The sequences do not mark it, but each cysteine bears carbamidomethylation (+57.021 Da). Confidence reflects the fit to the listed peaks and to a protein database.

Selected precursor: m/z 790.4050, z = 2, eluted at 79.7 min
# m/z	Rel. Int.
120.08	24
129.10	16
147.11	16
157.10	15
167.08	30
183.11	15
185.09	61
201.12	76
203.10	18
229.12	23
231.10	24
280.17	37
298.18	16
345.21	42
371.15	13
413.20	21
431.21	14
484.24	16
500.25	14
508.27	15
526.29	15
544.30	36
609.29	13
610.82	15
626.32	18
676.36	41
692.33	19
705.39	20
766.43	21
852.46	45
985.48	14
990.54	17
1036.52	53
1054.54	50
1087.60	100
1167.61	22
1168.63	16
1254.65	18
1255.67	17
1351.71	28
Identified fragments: 147.11 is y1 +K, 345.21 is y3 +PT, 705.39 is y6 +VNF, 852.46 is y7 +F, 1054.54 is y8 +W[Oxidation], 1167.61 is y9 +I, 1254.65 is y10 +S, 1351.71 is y11 +P, 676.36 is y11 2+, 229.12 is b2 +EV, 413.20 is b4 +PS, 526.29 is b5 +I, 129.10 is y1-H2O, 1036.52 is y8-H2O, 508.27 is b5-H2O, 201.12 is a2, 298.18 is a3, 157.10 is PS-CO internal, 167.08 is PS-H2O internal, 185.09 is PS internal, 500.25 is PSIW[Oxidation] internal, 120.08 is Imm-F
Peptide: EVPSIW[Oxidation]FVNFPTK (90%)
Precursor mass error: -8.1 ppm | Explained intensity: 61% | Cleavages seen: 8 of 12 | Protein: DNA, SC005 (AO090005000386, Q2USK9) | Order taken from the database: E1-V2, V8-F10, P11-T12

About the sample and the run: Species listed for the study: Lathyrus oleraceus and Aspergillus oryzae RIB40. Sample details: material: aqueous extract of colonized pea; time: 7 days; medium: whole yellow pea (solid-state fermentation). The enzyme used for digestion was trypsin. The mass spectrometer used for acquisition was Orbitrap Exploris 480.